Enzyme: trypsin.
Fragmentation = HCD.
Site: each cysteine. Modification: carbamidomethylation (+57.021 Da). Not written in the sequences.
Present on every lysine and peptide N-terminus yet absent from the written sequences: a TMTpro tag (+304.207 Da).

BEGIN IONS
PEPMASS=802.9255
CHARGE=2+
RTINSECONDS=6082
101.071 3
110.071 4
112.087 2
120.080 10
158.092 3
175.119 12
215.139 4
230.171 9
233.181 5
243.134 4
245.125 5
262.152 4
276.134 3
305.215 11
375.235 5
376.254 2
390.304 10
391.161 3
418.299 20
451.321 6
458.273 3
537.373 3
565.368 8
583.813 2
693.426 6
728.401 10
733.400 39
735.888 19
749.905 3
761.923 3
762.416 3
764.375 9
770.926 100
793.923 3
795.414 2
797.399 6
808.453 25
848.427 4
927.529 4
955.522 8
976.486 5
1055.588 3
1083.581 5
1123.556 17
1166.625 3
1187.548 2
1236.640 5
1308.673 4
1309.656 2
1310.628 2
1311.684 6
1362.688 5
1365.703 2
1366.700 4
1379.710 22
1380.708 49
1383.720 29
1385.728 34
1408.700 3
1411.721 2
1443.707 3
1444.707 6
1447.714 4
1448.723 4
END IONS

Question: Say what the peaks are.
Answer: 101.071 imm. Q | 112.087 imm. R-NH3 | 120.080 imm. F | 158.092 y1-NH3 | 175.119 y1 | 245.125 y2-NH3 | 262.152 y2 | 305.215 intact tag | 375.235 y3 | 390.304 a1 | 391.161 internal-FQD | 418.299 b1 | 458.273 y4-CH4SO | 537.373 a2 | 565.368 b2 | 693.426 b3 | 733.400 y6-CH4SO | 770.926 precursor-CH4SO++ | 793.923 precursor-H2O++ | 797.399 y6 | 808.453 b4 | 848.427 y7-CH4SO | 927.529 a5 | 955.522 b5 | 976.486 y8-CH4SO | 1055.588 a6 | 1083.581 b6 | 1123.556 y9-CH4SO | 1166.625 b7-CH4SO | 1187.548 y9

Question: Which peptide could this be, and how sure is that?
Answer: LFQDFQM(+15.99)LSR [confident]

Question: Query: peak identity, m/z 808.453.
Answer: m/z 808.453 is assigned as b4, that is, the first 4 residues (LFQD), charge 1+.